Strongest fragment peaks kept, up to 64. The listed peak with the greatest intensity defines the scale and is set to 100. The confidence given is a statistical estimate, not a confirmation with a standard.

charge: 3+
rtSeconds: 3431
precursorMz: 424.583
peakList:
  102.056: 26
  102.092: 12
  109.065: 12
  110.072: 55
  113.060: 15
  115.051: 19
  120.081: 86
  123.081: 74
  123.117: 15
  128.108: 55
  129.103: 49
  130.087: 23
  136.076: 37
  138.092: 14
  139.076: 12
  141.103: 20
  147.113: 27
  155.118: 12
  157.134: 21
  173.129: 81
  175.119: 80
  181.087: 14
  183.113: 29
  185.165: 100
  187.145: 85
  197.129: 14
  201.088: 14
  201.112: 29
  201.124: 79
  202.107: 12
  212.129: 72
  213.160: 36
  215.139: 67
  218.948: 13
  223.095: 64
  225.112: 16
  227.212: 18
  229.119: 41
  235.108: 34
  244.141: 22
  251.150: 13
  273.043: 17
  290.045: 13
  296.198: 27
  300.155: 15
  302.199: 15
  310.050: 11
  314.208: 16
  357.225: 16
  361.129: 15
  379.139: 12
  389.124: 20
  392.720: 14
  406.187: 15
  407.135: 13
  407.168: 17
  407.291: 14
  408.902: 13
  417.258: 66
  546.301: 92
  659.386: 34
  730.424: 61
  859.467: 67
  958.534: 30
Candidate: VTLVEAIEK[GG]R 99%
Modified residues: a diglycine remnant of ubiquitin on K9; Chemical formula: C55H98N16O18; Bond coverage: 8 of 9; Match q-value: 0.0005; Protein: Microtubule-actin cross-linking factor 1, isoforms 1/2/3/4/5 (MACF1, Q9UPN3); Observed mass: 1270.727 Da; Order not shown by the fragments: V1-T2
Annotated peaks: imm(E) = 102.056 | a2 = 173.129 | y1 = 175.119 | b2-H2O = 183.113 | b2 = 201.124 | b3-H2O = 296.198 | int(VEA) = 300.155 | b3 = 314.208 | y2 = 417.258 | y3 = 546.301 | y4 = 659.386 | y5 = 730.424 | y6 = 859.467 | y7 = 958.534

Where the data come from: The analysed material came from Homo sapiens. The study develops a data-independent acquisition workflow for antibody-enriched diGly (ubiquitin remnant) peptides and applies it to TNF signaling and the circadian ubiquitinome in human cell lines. Experimental condition: strain: U2OS; material: cells; treatment: MG132 (proteasome inhibitor); dose: 10 µM; time: 4 h; medium: DMEM with 10% fetal bovine serum; extract: diGly (K-ε-GG) antibody enrichment; fraction: pool P2. Proteins were proteolysed with trypsin. The instrument in this experiment was Q Exactive; ions were fragmented by HCD.